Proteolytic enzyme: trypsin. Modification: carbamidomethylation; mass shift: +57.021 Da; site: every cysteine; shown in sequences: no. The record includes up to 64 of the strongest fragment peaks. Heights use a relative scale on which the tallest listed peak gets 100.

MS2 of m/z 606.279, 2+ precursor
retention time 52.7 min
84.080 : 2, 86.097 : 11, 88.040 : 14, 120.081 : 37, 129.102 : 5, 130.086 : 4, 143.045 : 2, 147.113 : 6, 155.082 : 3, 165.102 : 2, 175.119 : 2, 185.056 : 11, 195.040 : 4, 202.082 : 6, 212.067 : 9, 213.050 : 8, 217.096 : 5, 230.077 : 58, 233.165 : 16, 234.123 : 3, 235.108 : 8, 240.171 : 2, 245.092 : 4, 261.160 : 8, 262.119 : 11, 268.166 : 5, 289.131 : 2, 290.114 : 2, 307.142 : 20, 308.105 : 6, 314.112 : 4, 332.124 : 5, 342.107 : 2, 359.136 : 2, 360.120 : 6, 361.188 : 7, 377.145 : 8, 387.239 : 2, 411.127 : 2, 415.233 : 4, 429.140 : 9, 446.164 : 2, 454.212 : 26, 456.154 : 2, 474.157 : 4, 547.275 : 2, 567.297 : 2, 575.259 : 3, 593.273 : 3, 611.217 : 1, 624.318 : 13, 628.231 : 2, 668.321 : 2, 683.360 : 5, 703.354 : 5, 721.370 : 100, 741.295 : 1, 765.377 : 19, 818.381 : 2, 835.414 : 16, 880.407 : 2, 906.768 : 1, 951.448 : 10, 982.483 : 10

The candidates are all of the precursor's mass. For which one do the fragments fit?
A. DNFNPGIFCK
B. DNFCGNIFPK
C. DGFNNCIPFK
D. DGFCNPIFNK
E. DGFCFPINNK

The answer is A. Matches (b and y ions) = 11 for A, 5 for B, 1 for C, 2 for D and 2 for E.

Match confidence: 99%
Ion assignments: imm K-NH3 (84.08), imm L/I (86.10), a1+ (88.04), imm F (120.08), y1-H2O+ (129.10), y1-NH3+ (130.09), y1+ (147.11), internal PG (155.08), a2+ (202.08), b2-H2O+ (212.07), b2-NH3+ (213.05), b2+ (230.08), internal IF-CO (233.17), internal NF-CO (234.12), internal IF (261.16), internal NF (262.12), internal PGI (268.17), y2-H2O+ (289.13), y2-NH3+ (290.11), y2+ (307.14), internal FC (308.11), b3-H2O+ (359.14), b3-NH3+ (360.12), y6++ (361.19), b3+ (377.15), internal PGIF (415.23), y3+ (454.21), b4-NH3+ (474.16), y4+ (567.30), y5+ (624.32), b6-NH3+ (628.23), y6+ (721.37), y7-NH3+ (818.38), y7+ (835.41), y8+ (982.48)